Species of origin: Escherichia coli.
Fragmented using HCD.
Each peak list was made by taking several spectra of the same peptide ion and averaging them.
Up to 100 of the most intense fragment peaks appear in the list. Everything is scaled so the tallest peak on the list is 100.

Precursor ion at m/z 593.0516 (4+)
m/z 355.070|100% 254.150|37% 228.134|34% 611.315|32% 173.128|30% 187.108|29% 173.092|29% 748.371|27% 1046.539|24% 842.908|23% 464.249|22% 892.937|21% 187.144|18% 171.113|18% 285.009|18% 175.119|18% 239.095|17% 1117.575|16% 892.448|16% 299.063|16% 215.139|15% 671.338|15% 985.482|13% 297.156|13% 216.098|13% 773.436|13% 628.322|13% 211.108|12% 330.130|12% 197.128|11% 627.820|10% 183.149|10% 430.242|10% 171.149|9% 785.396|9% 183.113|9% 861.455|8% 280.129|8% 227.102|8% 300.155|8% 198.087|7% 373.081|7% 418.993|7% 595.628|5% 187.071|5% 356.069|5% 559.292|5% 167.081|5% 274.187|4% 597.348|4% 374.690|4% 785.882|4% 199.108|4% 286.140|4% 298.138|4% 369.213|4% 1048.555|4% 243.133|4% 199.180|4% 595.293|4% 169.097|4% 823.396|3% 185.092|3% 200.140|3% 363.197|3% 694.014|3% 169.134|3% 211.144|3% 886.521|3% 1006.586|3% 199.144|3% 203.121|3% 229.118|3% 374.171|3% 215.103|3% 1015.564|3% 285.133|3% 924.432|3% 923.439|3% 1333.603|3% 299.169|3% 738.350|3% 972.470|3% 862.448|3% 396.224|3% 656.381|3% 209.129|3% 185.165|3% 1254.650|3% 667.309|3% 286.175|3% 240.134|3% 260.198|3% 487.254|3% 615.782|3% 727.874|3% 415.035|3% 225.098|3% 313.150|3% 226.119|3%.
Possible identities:
#1 ATVQSVVDDLSHAGQIHFTSTR, firm
Modified residues: none; Calculated monoisotopic mass: 2368.1771 Da; Matched intensity: 41%; From protein: Antigen 43 (flu, P39180); Position in protein: 569-590; Residues the ladder does not order: A1-T2, V3-Q4, G14-Q15, S20-T21
Matched peaks:
b2	173.092
y1	175.119
b3-H2O	254.150
int(SVV)	286.175
y5-H2O²⁺	297.156
int(GQI)	299.169
int(VDD)	330.130
y3	363.197
y6²⁺	374.690
y4	464.249
b5	487.254
y10²⁺	559.292
y16³⁺	595.293
y16³⁺ isotope	595.628
y5	611.315
y11²⁺	627.820
y17³⁺	628.322
y12²⁺	671.338
y13²⁺	727.874
y6	748.371
y14²⁺	785.396
y15²⁺	842.908
y7	861.455
y7 isotope	862.448
y16²⁺	892.448
y16²⁺ isotope	892.937
y8-NH3	972.470
y18²⁺	985.482
y9	1046.539
y10	1117.575
y11	1254.650